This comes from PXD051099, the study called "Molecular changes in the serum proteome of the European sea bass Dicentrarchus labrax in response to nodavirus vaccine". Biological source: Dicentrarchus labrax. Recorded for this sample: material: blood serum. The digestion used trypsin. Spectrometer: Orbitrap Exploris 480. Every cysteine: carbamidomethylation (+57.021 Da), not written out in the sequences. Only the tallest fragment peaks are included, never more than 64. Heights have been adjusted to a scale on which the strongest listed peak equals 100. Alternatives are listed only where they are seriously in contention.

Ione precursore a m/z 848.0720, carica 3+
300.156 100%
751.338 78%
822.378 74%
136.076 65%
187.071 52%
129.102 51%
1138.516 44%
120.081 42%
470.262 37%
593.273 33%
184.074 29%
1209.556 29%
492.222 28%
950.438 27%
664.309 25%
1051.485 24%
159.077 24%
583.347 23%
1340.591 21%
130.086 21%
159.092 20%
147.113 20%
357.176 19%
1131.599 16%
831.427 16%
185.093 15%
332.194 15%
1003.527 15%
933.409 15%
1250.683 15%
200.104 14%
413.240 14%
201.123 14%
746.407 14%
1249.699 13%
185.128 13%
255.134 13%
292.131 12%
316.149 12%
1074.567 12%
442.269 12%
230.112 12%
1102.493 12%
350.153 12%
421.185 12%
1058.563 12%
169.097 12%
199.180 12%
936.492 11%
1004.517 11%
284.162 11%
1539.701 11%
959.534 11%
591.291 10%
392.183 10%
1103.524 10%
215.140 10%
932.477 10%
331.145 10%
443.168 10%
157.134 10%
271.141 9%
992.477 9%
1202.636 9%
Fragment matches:
147.113,y_1+ +K
332.194,y_3+ +NA
492.222,y_4+ +C
593.273,y_5+ +T
664.309,y_6+ +A
751.338,y_7+ +S
822.378,y_8+ +A
950.438,y_9+ +Q
1051.485,y_10+ +T
1138.516,y_11+ +S
1209.556,y_12+ +A
1340.591,y_13+ +M
1539.701,y_15+ +AQ
187.071,b_2+ +DA
300.156,b_3+ +L
413.240,b_4+ +L
470.262,b_5+ +G
583.347,b_6+ +L
746.407,b_7+ +Y
1003.527,b_9+ +WA
1074.567,b_10+ +A
129.102,y_1-H2O+
130.086,y_1-NH3+
201.123,y_2-NH3+
933.409,y_9-NH3+
159.077,a_2+
442.269,a_5+
157.134,internal AL-CO
185.128,internal AL
200.104,internal AQ
230.112,internal TQ
271.141,internal AAQ
331.145,internal AQM
350.153,internal YW
421.185,internal YWA
136.076,Imm-Y
159.092,Imm-W
Sequence: DALLGLYWAAQMASTQASATCNAK
Match probability: 99%
Modified residues: only the fixed ones
Chemical formula: C109H172N30O36S2
Mass error: -2.0 ppm
Explained intensity: 73%
From protein: Protein LEG1 homolog (LOC127368597, A0A8C4DM26)
Residues: 209-232
Species: Dicentrarchus labrax
Stretches of unproven order: D1-A2, W8-A9, N22-A23